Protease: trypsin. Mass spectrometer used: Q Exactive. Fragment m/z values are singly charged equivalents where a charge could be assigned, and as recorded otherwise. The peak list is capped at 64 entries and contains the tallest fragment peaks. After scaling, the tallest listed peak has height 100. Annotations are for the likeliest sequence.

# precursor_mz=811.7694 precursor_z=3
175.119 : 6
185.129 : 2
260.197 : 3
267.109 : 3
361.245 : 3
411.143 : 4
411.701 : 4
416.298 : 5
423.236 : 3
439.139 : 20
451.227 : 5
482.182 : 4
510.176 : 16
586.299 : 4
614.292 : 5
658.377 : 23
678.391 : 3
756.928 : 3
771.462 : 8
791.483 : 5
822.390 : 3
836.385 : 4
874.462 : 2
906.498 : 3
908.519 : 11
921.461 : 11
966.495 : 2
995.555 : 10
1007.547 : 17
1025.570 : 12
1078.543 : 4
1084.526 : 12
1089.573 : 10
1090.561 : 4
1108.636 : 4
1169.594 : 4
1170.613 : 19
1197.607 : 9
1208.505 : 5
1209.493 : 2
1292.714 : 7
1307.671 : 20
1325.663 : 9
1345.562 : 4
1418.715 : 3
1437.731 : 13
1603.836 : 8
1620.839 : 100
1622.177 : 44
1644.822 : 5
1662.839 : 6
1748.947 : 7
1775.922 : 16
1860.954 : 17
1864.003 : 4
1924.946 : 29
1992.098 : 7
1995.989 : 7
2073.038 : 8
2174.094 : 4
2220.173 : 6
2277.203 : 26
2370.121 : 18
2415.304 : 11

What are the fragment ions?
260.197 [y2], 361.245 [y3], 658.377 [y6], 771.462 [y7], 908.519 [y8], 995.555 [y9], 1108.636 [y10], 756.928 [y13 2+], 1864.003 [y16], 1992.098 [y17], 2220.173 [y19], 2277.203 [y20], 822.390 [b8], 411.701 [b8 2+], 921.461 [b9], 1084.526 [b10], 1197.607 [b11], 1325.663 [b12], 1662.839 [b15], 1775.922 [b16], 2073.038 [b19], 2174.094 [b20], 1644.822 [b15-H2O], 1078.543 [b20-H2O 2+]

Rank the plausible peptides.
GVGPMKDHVYLQLSHLPAETLK
Confidence: 0.99

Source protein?
succinate dehydrogenase (NEMVEDRAFT_v1g113343, A7SCJ3), residues 330 to 351.

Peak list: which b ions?
b8, b9, b10, b11, b12, b15, b16, b19 and b20.